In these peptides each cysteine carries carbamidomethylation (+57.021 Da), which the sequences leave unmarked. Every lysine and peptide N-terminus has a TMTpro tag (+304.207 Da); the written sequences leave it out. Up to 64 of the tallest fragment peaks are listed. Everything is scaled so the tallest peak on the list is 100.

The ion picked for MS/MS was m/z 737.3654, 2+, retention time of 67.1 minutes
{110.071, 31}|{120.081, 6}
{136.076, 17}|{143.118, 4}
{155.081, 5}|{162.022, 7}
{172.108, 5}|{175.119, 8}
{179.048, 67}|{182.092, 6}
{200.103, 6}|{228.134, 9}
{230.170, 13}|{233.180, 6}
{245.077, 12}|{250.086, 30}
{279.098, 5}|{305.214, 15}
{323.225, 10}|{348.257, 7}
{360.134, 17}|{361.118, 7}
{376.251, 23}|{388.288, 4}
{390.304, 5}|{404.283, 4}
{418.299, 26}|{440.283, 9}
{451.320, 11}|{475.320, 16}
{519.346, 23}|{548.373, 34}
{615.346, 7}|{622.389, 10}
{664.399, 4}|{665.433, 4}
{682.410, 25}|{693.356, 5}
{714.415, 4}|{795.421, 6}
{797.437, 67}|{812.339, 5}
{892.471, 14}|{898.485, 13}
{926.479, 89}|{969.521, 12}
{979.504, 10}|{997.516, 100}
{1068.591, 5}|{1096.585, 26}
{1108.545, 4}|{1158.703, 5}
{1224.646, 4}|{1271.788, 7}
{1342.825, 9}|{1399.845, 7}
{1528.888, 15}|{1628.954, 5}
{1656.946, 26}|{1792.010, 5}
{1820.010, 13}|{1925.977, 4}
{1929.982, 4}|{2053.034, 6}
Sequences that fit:
1. LTYDEAVQAC: 0.99
PTMs: only the fixed ones; Bond coverage: 9 of 9; Source protein: Hyaluronan and proteoglycan link protein 1 (Hapln1, P03994); Species: Rattus norvegicus; Termini: one end was not made by the enzyme
Matched peaks: 136.076 (imm(Y)) | 172.108 (int. QA-CO) | 179.048 (y1) | 200.103 (int. QA) | 228.134 (int. VQ) | 245.077 (int. DE) | 250.086 (y2) | 279.098 (int. YD) | 305.214 (whole tag) | 360.134 (y3-H2O) | 361.118 (y3-NH3) | 390.304 (a1) | 418.299 (b1) | 519.346 (b2) | 664.399 (b3-H2O) | 682.410 (b3) | 797.437 (b4) | 898.485 (a5) | 926.479 (b5) | 969.521 (a6) | 979.504 (b6-H2O) | 997.516 (b6) | 1068.591 (a7) | 1096.585 (b7) | 1224.646 (b8)

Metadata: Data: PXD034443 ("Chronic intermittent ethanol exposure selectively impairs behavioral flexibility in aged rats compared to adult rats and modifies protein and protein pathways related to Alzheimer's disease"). The sample was sourced from Rattus norvegicus. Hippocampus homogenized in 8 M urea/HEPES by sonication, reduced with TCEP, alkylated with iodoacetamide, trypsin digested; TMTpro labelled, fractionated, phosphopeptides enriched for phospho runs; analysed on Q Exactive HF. Experimental condition: material: hippocampus; time: young adult (8 weeks old at start); tmt mix: ethanol gavage and water gavage rats; fraction: 16. Peptides were produced with trypsin as the protease. Analysis was carried out on Q Exactive HF.